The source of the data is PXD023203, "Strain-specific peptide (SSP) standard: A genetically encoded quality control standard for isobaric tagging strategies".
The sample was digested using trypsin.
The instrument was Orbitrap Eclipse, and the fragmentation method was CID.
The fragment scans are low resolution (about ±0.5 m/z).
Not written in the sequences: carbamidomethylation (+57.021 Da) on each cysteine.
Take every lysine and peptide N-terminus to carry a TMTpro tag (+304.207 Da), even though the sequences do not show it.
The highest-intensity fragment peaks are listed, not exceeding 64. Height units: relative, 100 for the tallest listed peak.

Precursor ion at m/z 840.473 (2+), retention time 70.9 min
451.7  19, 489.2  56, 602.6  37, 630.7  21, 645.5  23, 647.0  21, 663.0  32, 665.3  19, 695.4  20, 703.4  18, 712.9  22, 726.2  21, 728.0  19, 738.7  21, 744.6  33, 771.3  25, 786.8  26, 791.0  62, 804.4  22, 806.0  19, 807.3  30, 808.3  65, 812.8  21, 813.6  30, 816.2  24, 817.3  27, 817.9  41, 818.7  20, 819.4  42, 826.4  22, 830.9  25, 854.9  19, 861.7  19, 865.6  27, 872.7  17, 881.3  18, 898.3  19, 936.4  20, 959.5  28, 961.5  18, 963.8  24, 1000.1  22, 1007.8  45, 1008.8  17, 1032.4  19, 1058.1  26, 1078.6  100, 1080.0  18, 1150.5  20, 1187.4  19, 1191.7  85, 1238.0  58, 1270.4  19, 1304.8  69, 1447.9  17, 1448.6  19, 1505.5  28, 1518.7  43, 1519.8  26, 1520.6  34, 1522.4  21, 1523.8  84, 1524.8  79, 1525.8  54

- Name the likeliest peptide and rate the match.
  ALIAAQYS(fo)GAQVR
Reliability: 90%

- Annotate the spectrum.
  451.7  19 n/a, 489.2  56 b2+, 602.6  37 b3+, 630.7  21 n/a, 645.5  23 y6+, 647.0  21 n/a, 663.0  32 n/a, 665.3  19 n/a, 695.4  20 n/a, 703.4  18 n/a, 712.9  22 n/a, 726.2  21 n/a, 728.0  19 n/a, 738.7  21 n/a, 744.6  33 b5+, 771.3  25 n/a, 786.8  26 n/a, 791.0  62 n/a, 804.4  22 n/a, 806.0  19 n/a, 807.3  30 n/a, 808.3  65 y7+, 812.8  21 n/a, 813.6  30 n/a, 816.2  24 n/a, 817.3  27 n/a, 817.9  41 n/a, 818.7  20 n/a, 819.4  42 n/a, 826.4  22 n/a, 830.9  25 n/a, 854.9  19 n/a, 861.7  19 n/a, 865.6  27 n/a, 872.7  17 b6+, 881.3  18 n/a, 898.3  19 n/a, 936.4  20 y8+, 959.5  28 n/a, 961.5  18 n/a, 963.8  24 n/a, 1000.1  22 n/a, 1007.8  45 y9+, 1008.8  17 y9+ isotope, 1032.4  19 n/a, 1058.1  26 n/a, 1078.6  100 y10+, 1080.0  18 n/a, 1150.5  20 n/a, 1187.4  19 n/a, 1191.7  85 y11+, 1238.0  58 n/a, 1270.4  19 n/a, 1304.8  69 y12+, 1447.9  17 n/a, 1448.6  19 n/a, 1505.5  28 n/a, 1518.7  43 n/a, 1519.8  26 n/a, 1520.6  34 n/a, 1522.4  21 n/a, 1523.8  84 n/a, 1524.8  79 n/a, 1525.8  54 n/a

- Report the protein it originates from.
  Elongation factor 1-gamma (Eef1g, Q9D8N0), residues 18 to 30.

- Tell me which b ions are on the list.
  b2, b3, b5 and b6.

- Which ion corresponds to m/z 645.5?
  The annotation at m/z 645.5 is y6+, which stands for the last 6 residues (SGAQVR), charge 1+.

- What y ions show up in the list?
  y6, y7, y8, y9, y10, y11 and y12.